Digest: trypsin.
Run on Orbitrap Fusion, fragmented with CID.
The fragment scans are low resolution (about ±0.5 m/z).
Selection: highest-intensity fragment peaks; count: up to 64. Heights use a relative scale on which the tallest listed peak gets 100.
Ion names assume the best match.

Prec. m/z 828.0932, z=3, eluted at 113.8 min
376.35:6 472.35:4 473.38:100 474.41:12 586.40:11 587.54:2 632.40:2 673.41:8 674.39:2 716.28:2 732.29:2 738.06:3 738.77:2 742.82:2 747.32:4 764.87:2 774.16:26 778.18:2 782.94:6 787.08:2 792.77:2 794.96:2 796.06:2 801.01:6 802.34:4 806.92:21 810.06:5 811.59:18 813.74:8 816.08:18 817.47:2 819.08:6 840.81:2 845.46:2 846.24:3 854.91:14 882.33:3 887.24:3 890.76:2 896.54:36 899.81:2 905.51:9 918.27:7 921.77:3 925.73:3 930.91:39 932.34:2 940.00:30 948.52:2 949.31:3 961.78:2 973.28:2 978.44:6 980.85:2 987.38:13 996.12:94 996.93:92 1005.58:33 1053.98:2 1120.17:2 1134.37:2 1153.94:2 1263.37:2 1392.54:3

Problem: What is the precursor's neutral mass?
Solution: In daltons, 2481.258, from (m/z − 1.00728) × 3.

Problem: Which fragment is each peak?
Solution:
376.35 y1
473.38 y2
474.41 y2 iso1
586.40 y3
587.54 y3 iso1
673.41 y4
674.39 y4 iso1
732.29 b4
747.32 b11^2
774.16 b12-H2O^2 or y5
782.94 b12^2
811.59 b13^2
854.91 b14^2
896.54 b15-H2O^2
905.51 b15^2
940.00 b16-H2O^2
1005.58 b17^2
1263.37 b9
1392.54 b10

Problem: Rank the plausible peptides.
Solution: [+229.1629]-EELMSSDLEETAGSTSIPK[+229.1629]
Probability correct: 99%

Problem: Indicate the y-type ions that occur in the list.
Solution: y1, y2, y3 and y4.

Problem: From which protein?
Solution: Nucleolar protein 56 (NOP56, O00567), residues 515 to 533.

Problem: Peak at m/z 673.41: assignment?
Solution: m/z: 673.41 | Ion: y4 | Description: the last 4 residues (SIPK), charge 1+